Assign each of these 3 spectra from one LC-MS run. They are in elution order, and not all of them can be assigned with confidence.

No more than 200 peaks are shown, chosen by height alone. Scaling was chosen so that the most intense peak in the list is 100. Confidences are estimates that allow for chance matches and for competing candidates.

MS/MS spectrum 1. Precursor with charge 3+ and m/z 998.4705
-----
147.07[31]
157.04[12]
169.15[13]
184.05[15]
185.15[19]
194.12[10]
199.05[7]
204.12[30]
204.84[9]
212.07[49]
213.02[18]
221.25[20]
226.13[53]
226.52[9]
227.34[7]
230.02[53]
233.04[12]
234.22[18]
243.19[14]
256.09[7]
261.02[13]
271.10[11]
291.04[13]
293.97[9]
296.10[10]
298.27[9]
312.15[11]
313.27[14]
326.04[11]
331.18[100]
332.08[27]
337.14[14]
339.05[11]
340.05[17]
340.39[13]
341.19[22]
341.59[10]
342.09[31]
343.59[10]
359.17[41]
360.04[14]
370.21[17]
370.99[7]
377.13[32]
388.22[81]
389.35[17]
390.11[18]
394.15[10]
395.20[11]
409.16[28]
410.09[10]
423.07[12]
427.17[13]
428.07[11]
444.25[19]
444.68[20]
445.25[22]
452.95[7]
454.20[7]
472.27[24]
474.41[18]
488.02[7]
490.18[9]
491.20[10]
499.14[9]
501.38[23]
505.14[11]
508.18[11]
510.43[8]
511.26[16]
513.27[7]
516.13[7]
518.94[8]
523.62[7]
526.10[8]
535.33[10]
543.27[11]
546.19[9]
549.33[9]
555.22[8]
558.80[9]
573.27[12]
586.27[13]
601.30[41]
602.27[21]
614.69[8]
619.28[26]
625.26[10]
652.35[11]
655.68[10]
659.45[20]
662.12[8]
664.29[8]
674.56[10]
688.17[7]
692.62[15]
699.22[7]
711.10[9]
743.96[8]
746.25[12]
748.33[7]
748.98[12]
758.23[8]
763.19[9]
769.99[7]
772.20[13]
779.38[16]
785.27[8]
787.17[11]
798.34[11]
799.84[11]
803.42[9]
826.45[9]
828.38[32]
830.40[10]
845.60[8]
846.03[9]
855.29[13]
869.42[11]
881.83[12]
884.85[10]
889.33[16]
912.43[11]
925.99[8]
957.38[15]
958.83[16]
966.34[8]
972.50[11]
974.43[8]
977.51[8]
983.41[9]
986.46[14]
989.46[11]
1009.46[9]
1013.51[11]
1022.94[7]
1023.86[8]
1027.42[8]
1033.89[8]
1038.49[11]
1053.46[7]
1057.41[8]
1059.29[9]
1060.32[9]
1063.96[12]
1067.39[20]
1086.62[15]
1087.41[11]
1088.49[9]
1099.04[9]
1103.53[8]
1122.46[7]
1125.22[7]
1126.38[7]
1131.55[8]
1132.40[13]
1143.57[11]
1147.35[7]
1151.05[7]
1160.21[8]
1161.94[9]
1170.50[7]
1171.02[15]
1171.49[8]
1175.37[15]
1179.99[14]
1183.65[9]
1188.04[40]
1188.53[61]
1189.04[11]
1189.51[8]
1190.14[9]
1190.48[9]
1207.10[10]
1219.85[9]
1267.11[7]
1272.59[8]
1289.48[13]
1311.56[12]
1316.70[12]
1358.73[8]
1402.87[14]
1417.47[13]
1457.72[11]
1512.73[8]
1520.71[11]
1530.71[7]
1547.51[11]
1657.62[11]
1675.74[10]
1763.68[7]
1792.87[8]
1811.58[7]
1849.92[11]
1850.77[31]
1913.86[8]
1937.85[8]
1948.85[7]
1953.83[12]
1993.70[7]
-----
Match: QTFLEPQNSVSSEETDDNK[+57.0215]QNTLPSK
Match probability: 70%
Alternative assignments: other, 30%
Fragment annotation:
| m/z | ion |
|---|---|
| 147.07 | y1 |
| 234.22 | y2 |
| 331.18 | y3 |
| 444.25 | y4 |
| 972.50 | y8 |
| 1086.62 | y9 |
| 1316.70 | y11 |
| 1675.74 | y14 |
| 881.83 | y15++ |
| 1948.85 | y17 |
| 1188.53 | y21++ |
| 230.02 | b2 |
| 377.13 | b3 |
| 490.18 | b4 |
| 619.28 | b5 |
| 427.17 | y4-NH3 |
| 212.07 | b2-H2O |
| 359.17 | b3-H2O |
| 699.22 | b6-NH3 |
| 1027.42 | b9-H2O |
| 601.30 | b5-H2O or y10++ |
| 360.04 | b3-H2O M+1 |

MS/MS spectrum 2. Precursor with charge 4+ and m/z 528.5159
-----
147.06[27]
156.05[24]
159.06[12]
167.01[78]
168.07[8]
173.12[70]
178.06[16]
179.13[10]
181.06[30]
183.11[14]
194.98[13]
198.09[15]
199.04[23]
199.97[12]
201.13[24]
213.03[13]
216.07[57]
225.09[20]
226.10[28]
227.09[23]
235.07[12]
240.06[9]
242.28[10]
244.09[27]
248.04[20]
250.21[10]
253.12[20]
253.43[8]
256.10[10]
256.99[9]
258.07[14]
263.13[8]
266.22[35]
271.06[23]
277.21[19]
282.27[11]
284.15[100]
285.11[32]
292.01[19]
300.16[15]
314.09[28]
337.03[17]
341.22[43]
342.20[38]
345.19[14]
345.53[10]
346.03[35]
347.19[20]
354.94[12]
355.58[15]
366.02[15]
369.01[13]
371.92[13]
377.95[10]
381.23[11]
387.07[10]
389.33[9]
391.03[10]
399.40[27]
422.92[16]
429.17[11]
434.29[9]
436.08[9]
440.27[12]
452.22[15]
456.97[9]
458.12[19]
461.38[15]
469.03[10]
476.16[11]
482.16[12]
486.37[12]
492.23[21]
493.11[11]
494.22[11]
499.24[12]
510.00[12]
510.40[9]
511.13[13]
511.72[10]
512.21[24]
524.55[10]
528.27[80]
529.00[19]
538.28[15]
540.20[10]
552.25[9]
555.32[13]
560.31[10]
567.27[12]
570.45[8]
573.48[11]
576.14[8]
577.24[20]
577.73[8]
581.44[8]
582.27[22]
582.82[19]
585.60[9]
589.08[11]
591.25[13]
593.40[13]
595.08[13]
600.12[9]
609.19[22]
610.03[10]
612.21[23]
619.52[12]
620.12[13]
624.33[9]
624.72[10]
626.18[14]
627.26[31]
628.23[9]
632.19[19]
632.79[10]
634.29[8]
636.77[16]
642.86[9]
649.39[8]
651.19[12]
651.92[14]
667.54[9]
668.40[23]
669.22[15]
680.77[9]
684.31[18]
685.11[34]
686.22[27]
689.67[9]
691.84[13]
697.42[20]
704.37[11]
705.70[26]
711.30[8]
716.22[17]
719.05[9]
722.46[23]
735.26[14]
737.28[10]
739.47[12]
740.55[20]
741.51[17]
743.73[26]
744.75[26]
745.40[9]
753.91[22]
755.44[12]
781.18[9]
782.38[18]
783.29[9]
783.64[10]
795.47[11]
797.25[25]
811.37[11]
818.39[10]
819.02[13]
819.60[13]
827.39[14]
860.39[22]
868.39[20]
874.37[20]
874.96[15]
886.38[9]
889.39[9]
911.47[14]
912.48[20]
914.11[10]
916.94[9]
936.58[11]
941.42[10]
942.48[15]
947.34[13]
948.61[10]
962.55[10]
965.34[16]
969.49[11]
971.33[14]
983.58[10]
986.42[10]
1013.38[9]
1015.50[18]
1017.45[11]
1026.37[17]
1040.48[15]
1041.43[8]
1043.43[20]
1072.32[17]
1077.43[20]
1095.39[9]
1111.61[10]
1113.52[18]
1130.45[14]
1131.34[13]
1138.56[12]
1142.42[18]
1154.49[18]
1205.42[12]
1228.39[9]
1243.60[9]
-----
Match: unknown

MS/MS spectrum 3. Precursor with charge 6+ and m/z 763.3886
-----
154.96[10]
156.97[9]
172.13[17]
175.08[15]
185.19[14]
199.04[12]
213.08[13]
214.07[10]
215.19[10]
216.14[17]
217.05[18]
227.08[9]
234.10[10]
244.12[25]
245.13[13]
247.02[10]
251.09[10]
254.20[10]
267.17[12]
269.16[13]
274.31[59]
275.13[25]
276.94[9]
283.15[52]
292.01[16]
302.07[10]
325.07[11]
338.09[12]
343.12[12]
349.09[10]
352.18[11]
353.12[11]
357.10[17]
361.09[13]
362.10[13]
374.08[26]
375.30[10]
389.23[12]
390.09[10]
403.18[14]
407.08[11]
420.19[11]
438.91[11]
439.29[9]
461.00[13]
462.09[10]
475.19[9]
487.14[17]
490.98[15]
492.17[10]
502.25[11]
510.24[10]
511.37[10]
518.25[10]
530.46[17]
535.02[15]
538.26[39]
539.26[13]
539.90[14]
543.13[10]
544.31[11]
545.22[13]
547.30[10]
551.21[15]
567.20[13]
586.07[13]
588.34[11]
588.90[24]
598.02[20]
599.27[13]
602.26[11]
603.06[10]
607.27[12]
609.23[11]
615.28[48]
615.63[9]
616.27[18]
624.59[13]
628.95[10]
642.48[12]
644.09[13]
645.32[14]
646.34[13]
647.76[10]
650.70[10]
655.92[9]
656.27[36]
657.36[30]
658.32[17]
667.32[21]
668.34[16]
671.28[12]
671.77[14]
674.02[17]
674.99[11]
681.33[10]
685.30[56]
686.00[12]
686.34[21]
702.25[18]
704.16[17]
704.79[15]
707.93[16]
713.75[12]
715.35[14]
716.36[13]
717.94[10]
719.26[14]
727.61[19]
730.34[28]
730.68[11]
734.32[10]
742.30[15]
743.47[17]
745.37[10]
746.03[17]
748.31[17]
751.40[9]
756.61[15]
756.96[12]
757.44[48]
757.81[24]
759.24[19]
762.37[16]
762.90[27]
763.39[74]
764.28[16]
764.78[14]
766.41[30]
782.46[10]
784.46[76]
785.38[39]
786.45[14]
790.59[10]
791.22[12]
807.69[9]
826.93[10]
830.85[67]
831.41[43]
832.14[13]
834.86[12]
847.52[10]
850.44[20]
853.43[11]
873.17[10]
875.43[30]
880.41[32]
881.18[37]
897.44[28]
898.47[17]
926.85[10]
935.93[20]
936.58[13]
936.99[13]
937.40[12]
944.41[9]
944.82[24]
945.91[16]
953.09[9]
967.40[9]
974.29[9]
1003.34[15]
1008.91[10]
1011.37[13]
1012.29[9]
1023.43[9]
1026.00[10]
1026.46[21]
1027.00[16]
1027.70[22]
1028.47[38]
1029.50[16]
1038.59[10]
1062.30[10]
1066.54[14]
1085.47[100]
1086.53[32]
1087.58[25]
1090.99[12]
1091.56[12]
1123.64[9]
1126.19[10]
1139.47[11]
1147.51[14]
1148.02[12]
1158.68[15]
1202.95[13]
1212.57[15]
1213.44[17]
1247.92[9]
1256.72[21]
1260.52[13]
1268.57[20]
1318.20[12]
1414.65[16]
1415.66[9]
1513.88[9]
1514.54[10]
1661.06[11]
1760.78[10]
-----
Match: no reliable match

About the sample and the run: Peptides were generated by digestion with trypsin. The fragments were produced by HCD. Low-resolution MS/MS; allow 0.5 m/z on fragment masses.